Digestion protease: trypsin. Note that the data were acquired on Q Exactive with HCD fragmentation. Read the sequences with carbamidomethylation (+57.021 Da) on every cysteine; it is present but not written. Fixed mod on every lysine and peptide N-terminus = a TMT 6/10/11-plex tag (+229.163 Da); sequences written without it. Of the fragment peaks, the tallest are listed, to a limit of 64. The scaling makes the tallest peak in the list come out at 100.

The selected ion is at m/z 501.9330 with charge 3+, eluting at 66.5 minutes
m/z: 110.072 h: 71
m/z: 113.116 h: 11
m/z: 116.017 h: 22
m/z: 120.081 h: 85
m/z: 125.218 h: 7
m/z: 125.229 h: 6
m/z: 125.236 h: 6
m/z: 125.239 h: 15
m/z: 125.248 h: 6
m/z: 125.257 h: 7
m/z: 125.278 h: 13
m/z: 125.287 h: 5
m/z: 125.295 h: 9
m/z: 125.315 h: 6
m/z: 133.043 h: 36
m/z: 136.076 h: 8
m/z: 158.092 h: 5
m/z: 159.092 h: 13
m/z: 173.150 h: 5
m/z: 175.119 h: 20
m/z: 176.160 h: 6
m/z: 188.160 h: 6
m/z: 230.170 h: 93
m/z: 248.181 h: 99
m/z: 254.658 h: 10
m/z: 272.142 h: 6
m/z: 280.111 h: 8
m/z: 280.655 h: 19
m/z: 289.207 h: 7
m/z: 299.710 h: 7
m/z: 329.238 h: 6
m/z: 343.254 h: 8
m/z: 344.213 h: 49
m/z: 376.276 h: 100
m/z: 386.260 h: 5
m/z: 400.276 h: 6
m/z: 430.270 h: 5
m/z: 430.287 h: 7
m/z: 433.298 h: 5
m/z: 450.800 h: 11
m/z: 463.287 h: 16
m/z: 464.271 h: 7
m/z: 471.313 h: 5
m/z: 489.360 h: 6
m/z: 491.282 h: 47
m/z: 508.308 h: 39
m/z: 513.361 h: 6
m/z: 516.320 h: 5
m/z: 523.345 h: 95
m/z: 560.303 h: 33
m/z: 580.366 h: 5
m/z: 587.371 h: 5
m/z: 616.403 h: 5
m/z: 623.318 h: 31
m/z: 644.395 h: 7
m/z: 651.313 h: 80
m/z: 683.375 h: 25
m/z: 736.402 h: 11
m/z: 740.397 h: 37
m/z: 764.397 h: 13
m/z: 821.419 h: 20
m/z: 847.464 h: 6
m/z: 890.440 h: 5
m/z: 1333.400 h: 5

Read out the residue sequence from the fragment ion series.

In neutral form, the 3+ precursor at m/z 501.9330 has a mass of 1502.777 Da.

The y ions, taken from the C-terminus, build up from water plus a proton (19.018):
y1 376.276: +357.258 = K(+229.16)
y2 523.345: +147.069 = F
y3 683.375: +160.030 = C(+57.02)
y4 740.397: +57.022 = G
MH+ - last y ion: 763.39 = an unresolved gap

In the b series, reading runs from the N-terminus and begins at a proton (1.007):
b1 344.213: +343.206 = N with the terminal +229.16
b2 491.282: +147.069 = F
b3 651.313: +160.031 = C(+57.02)
b4 764.397: +113.084 = L/I
b5 821.419: +57.022 = G
The last b ion falls 664.35 short of MH+ minus water, which corresponds to an unresolved gap

Sequence matched: NFCLGCFK (theoretical mass 1502.778 Da). The steps do not tell L from I, so the letters chosen there are not shown by the ladders.

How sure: 0.99
Annotation:
| m/z | ion |
|---|---|
| 376.276 | y1 |
| 523.345 | y2 |
| 683.375 | y3 |
| 740.397 | y4 |
| 344.213 | b1 |
| 491.282 | b2 |
| 651.313 | b3 |
| 764.397 | b4 |
| 821.419 | b5 |
| 463.287 | a2 |
| 623.318 | a3 |
| 736.402 | a4 |
| 120.081 | immonium F |
| 133.043 | immonium C(cam) |
| 230.170 | intact tag |